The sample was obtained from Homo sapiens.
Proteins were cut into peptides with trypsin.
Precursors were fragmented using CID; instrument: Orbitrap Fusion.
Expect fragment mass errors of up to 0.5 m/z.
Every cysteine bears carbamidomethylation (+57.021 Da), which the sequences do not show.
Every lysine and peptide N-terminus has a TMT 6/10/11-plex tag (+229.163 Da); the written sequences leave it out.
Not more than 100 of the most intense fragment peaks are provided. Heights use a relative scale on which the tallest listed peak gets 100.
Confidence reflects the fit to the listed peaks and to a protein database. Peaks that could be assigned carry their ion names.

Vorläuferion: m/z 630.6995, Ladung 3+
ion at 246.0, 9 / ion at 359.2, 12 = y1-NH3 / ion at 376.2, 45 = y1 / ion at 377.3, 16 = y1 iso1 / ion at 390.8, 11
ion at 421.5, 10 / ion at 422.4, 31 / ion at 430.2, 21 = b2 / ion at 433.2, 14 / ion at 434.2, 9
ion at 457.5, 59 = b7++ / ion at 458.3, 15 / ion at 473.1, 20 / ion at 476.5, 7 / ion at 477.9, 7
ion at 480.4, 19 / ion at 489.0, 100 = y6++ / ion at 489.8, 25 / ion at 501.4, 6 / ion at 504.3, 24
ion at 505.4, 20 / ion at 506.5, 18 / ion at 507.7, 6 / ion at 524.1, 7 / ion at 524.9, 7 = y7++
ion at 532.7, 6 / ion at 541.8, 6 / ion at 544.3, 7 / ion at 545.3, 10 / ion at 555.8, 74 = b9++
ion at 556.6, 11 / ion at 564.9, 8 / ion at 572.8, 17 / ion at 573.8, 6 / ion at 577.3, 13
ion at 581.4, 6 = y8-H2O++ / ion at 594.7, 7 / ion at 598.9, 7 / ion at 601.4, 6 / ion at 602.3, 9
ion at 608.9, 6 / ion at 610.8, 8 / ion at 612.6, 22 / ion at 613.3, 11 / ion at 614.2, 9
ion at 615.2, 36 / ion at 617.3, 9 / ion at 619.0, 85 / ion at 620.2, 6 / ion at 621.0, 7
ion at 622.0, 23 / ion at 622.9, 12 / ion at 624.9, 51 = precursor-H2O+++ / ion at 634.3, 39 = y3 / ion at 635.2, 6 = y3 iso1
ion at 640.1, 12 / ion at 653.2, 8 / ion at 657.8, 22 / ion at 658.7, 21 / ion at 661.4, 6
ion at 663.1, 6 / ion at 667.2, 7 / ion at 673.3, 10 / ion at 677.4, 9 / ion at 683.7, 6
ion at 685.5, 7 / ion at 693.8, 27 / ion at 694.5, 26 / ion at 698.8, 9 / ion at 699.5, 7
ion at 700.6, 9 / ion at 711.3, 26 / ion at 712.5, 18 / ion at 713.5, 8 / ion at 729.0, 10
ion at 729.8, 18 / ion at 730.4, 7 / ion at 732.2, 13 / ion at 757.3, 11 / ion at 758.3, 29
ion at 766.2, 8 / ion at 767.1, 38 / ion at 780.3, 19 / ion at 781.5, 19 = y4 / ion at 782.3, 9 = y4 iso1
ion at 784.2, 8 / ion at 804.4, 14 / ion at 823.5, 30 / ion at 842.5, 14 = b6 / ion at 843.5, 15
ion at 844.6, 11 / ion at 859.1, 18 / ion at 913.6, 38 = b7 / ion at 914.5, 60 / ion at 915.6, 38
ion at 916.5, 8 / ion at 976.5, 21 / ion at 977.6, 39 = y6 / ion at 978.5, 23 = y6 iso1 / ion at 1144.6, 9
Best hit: SIPLAMAPVFEQ[+0.9840]K - 60%; SIPLAMAPVFEQK isolated at M+1 - 20%
A deamidated peptide is hard to tell from a heavier isotope of the unmodified one.
Protein: Coatomer subunit gamma-2 (COPG2, Q9UBF2) | Taxon: Homo sapiens | Observed mass: 1889.077 Da